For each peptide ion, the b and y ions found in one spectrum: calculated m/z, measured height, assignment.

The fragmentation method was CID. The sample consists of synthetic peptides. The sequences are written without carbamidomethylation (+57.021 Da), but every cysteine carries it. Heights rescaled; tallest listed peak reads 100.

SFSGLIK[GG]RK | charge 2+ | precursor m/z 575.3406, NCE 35
	235.11: 11 = b2
	303.21: 11 = y2
	322.14: 5 = b3
	329.72: 4 = y4++
	379.16: 2 = b4
	386.26: 6 = y5++
	414.77: 32 = y6++
	424.24: 1 = b7++
	458.29: 100 = y7++
	492.25: 10 = b5
	502.29: 7 = b8++
	531.82: 20 = y8++
	545.35: 38 = y3
	605.33: 2 = b6
	658.44: 43 = y4
	771.52: 9 = y5
	828.54: 23 = y6
	847.47: 4 = b7
	915.57: 34 = y7
	1003.57: 11 = b8

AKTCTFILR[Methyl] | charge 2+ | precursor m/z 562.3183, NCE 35
	189.13: 4 = y1
	200.14: 20 = b2
	301.19: 4 = b3
	302.22: 5 = y2
	415.30: 5 = y3
	461.22: 2 = b4
	462.75: 3 = y7++
	526.80: 18 = y8++
	663.42: 15 = y5
	709.33: 1 = b6
	822.42: 3 = b7
	823.45: 35 = y6
	924.50: 100 = y7
	935.50: 5 = b8

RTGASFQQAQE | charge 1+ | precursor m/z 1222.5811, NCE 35
	473.25: 4 = b5
	603.27: 6 = y5
	620.32: 9 = b6
	748.37: 12 = b7
	837.37: 2 = y7
	876.43: 16 = b8
	947.47: 32 = b9
	965.43: 13 = y9
	1066.48: 5 = y10
	1075.53: 100 = b10

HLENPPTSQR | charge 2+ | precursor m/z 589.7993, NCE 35
	251.15: 57 = b2
	303.18: 1 = y2
	343.19: 2 = y6++
	344.67: 2 = b6++
	380.19: 8 = b3
	390.21: 3 = y3
	400.21: 2 = y7++
	491.26: 1 = y4
	494.24: 34 = b4
	521.27: 3 = y9++
	685.36: 80 = y6
	789.39: 2 = b7
	799.41: 50 = y7
	876.42: 1 = b8
	928.45: 100 = y8
	1004.48: 2 = b9
	1041.53: 16 = y9

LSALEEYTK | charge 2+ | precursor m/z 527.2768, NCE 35
	201.12: 25 = b2
	248.16: 5 = y2
	270.64: 1 = y4++
	272.16: 13 = b3
	385.24: 15 = b4
	391.70: 2 = y6++
	411.22: 10 = y3
	427.22: 14 = y7++
	470.73: 16 = y8++
	514.29: 13 = b5
	540.27: 19 = y4
	643.33: 4 = b6
	669.31: 59 = y5
	782.39: 37 = y6
	806.39: 3 = b7
	853.43: 100 = y7
	907.44: 4 = b8
	940.46: 26 = y8